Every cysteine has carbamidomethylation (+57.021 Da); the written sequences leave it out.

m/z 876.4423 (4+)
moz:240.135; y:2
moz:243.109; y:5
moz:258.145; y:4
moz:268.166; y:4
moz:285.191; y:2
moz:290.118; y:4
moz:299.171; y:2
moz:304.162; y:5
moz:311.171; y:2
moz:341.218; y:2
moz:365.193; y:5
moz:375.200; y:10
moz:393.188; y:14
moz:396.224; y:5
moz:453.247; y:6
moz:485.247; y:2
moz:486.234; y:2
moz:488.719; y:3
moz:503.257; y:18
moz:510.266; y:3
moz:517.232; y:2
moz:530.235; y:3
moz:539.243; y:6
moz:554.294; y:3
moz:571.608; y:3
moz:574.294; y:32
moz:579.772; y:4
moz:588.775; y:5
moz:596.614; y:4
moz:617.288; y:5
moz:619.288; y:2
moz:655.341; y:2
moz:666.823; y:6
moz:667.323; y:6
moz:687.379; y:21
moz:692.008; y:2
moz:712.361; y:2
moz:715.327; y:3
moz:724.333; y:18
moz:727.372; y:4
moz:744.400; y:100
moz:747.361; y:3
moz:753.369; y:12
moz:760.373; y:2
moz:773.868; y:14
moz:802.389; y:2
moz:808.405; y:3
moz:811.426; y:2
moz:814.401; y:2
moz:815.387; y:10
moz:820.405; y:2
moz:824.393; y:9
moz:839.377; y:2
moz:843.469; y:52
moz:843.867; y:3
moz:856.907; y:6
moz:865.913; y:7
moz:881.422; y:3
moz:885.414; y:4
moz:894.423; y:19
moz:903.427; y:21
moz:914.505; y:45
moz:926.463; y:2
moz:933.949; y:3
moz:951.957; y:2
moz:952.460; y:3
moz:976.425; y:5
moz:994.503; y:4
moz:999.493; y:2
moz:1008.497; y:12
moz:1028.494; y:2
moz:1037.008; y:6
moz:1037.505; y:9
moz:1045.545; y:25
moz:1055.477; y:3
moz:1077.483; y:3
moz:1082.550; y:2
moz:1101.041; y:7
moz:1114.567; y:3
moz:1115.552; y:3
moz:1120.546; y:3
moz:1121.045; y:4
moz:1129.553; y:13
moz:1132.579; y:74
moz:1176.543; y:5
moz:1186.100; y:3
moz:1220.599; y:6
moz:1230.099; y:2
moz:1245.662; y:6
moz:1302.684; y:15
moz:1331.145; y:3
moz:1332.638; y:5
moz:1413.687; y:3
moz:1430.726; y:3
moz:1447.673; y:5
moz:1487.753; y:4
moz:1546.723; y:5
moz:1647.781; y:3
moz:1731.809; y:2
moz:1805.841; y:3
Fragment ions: {"240.135": "int(TVG-H2O)", "243.109": "int(GQG)", "258.145": "int(TVG)", "268.166": "int(GPL)", "290.118": "int(SMA)", "299.171": "int(LGQ)", "304.162": "y2", "341.218": "int(AVGL)", "365.193": "a4", "375.200": "y3", "393.188": "b4", "396.224": "int(PLGQ)", "453.247": "int(PLGQG)", "485.247": "y4-H2O", "486.234": "y4-NH3", "488.719": "b9++", "503.257": "y4", "530.235": "b10-H2O++", "539.243": "b10++", "574.294": "y5", "579.772": "b11-H2O++", "588.775": "b11++", "617.288": "b12++", "619.288": "b6", "666.823": "b13++", "667.323": "b13++ M+1", "687.379": "y6", "715.327": "b14-H2O++", "724.333": "b14++", "727.372": "y7-NH3", "744.400": "y7", "753.369": "b23+++", "773.868": "b15++", "815.387": "b16-H2O++", "824.393": "b16++", "839.377": "b8", "843.469": "y8", "865.913": "b17-H2O++", "894.423": "b18-H2O++", "903.427": "b18++", "914.505": "y9", "951.957": "b19++", "952.460": "b19++ M+1", "976.425": "b9", "999.493": "b20-H2O++", "1008.497": "b20++", "1037.008": "b21++", "1037.505": "b21++ M+1", "1045.545": "y10", "1077.483": "b10", "1101.041": "b22++", "1114.567": "y11-H2O", "1115.552": "y11-NH3", "1120.546": "b23-H2O++", "1121.045": "b23-NH3++", "1129.553": "b23++", "1132.579": "y11", "1176.543": "b11", "1186.100": "b24++", "1220.599": "b25-H2O++", "1245.662": "y12", "1302.684": "y13", "1332.638": "b13", "1430.726": "y14", "1447.673": "b14", "1487.753": "y15", "1546.723": "b15", "1647.781": "b16", "1805.841": "b18"}
Best hit: TPGHPEYGHTVGVDVTTGPLGQGISMAVGLAQAER (confident)
Mods: none
Intensity explained: 90%
Observed mass: 3501.740 Da
Order not fixed by the main ion series: T1-H4, P5-E6, Y7-G8, T17-G18, E34-R35

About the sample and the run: Sample organism: Streptococcus mutans serotype C. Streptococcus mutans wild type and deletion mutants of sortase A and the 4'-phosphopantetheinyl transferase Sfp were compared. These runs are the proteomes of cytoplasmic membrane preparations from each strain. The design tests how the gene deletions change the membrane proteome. Recorded for this sample: material: cytoplasmic membrane; medium: Terleckyj defined medium; genotype: wild type. Protease for the digest: trypsin. Instrument | Q Exactive HF.